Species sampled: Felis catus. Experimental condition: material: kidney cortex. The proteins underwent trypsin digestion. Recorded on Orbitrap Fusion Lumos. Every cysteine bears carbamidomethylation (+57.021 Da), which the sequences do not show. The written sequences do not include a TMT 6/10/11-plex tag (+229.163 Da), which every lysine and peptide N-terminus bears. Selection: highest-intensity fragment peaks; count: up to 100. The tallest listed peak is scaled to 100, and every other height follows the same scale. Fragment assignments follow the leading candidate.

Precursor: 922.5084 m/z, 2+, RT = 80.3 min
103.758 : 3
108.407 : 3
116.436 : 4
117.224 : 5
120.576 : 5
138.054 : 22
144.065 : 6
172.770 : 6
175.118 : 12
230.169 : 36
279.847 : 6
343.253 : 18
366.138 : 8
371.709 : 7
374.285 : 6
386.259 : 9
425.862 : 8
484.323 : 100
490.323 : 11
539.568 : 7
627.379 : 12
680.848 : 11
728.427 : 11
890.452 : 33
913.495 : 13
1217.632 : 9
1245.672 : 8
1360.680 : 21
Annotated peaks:
m/z 175.118: y1
m/z 484.323: y4
m/z 1217.632: y11
m/z 343.253: b1
m/z 490.323: b2
m/z 627.379: b3
m/z 728.427: b4
m/z 1245.672: b9
m/z 1360.680: b10
m/z 680.848: b10 2+
m/z 913.495: parent-H2O 2+
m/z 230.169: intact tag
Possible peptides:
- IFHTVTTTDDPVIR [very high]
Modified residues: only the fixed ones | Formula: C80[13C]4H135N20[15N]O25 | Matched intensity: 66% | Protein match: Eukaryotic translation initiation factor 3 subunit D (EIF3D, A0ABI8AAD7) | Species: Felis catus | Precursor neutral mass: 1843.002 Da | Order not fixed by the main ion series: V5-D9, P11-I13